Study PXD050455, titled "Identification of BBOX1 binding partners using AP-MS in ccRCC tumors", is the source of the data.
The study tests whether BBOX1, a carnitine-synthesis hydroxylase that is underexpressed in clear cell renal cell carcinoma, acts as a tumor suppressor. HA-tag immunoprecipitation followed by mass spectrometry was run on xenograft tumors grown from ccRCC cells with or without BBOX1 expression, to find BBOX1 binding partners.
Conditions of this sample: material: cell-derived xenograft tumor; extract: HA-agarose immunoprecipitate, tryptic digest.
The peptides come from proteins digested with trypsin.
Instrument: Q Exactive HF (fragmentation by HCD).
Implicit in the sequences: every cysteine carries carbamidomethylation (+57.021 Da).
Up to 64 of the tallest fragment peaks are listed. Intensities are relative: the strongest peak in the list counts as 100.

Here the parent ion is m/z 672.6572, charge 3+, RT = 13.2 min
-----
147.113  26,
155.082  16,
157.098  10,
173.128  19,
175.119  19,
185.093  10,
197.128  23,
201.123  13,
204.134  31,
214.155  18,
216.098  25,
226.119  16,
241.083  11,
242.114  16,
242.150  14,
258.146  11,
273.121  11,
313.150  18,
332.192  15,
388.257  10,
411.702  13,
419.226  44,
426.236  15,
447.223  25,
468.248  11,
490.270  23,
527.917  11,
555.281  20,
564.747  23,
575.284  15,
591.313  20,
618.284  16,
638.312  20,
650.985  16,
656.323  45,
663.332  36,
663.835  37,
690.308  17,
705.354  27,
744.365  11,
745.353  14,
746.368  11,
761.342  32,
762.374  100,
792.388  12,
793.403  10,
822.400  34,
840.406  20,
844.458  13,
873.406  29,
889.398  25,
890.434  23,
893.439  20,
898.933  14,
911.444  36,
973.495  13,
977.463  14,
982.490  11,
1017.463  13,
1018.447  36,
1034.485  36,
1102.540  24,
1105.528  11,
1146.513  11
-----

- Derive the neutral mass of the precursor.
  With 1.00728 as the proton mass, (m/z − 1.00728) × 3 = 2014.950 Da.

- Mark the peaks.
  - 147.11: y(1)
- 204.13: y(2)
- 332.19: y(3)
- 419.23: y(4)
- 490.27: y(5)
- 591.31: y(6)
- 705.35: y(7)
- 762.37: y(8)
- 890.43: y(9)
- 977.46: y(10)
- 1034.49: y(11)
- 1105.53: y(12)
- 185.09: b(2)
- 242.11: b(3)
- 313.15: b(4)
- 426.24: b(5)
- 555.28: b(6)
- 656.32: b(7)
- 840.41: b(9)
- 911.44: b(10)
- 982.49: b(11)
- 744.37: y(8)-H2O
- 745.35: y(8)-NH3
- 873.41: y(9)-NH3
- 1017.46: y(11)-NH3
- 638.31: b(7)-H2O
- 822.40: b(9)-H2O
- 893.44: b(10)-H2O
- 157.10: a(2)
- 155.08: int PG
- 216.10: int SQ
- 226.12: int PGA
- 242.15: int GAL
- 273.12: int GSQ
- 468.25: int PGALE

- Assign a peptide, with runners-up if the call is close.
  SPGALETPSAAGSQGNTASQGK, probability 0.98

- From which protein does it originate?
  PALM2-AKAP2 fusion protein (PALM2AKAP2, Q9Y2D5), residues 624 to 645.

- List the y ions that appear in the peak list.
  y1, y2, y3, y4, y5, y6, y7, y8, y9, y10, y11 and y12.

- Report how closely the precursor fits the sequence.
  Against the calculated m/z of 672.6591, the error is -2.9 ppm.

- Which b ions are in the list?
  b2, b3, b4, b5, b6, b7, b9, b10 and b11.